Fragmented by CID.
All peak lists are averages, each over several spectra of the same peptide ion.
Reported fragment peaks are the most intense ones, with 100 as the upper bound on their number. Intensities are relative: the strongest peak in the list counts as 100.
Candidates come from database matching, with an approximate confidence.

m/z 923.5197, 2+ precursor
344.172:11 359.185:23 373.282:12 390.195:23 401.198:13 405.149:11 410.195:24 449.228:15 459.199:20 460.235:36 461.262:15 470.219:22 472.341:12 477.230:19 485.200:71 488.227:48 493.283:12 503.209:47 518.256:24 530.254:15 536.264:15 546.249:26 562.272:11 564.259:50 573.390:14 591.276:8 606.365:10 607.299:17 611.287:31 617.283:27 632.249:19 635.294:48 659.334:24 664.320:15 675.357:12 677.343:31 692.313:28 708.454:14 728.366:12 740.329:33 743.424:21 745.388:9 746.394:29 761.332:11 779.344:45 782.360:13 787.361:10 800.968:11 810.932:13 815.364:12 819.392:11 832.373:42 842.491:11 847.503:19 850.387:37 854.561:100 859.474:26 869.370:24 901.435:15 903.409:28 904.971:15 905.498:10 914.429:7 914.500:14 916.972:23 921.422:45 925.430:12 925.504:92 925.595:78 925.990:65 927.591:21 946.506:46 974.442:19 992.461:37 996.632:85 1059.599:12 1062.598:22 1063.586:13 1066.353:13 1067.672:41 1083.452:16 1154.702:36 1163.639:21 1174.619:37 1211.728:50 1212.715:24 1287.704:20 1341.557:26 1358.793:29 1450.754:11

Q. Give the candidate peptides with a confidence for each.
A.
* ASSLEFGSAAAPALTVLLK (confidence 99%)

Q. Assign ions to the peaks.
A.
  373.282 y3
  472.341 y4
  573.390 y5
  854.561 y8
  925.595 y9
  996.632 y10
  1067.672 y11
  1154.702 y12
  1211.728 y13
  606.365 y13^2
  1358.793 y14
  800.968 y16^2
  359.185 b4
  488.227 b5
  635.294 b6
  692.313 b7
  779.344 b8
  850.387 b9
  921.422 b10
  992.461 b11
  470.219 b5-H2O
  617.283 b6-H2O
  761.332 b8-H2O
  832.373 b9-H2O
  903.409 b10-H2O
  974.442 b11-H2O
  460.235 a5
  607.299 a6
  664.320 a7
  914.500 precursor-H2O^2
  390.195 internal LEF
  477.230 internal SLEF
  1212.715 y13 isotope

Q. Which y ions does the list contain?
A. y3, y4, y5, y8, y9, y10, y11, y12, y13, y14 and y16.

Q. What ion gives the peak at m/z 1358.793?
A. mz=1358.793; ion=y14; description=the last 14 residues (FGSAAAPALTVLLK), charge 1+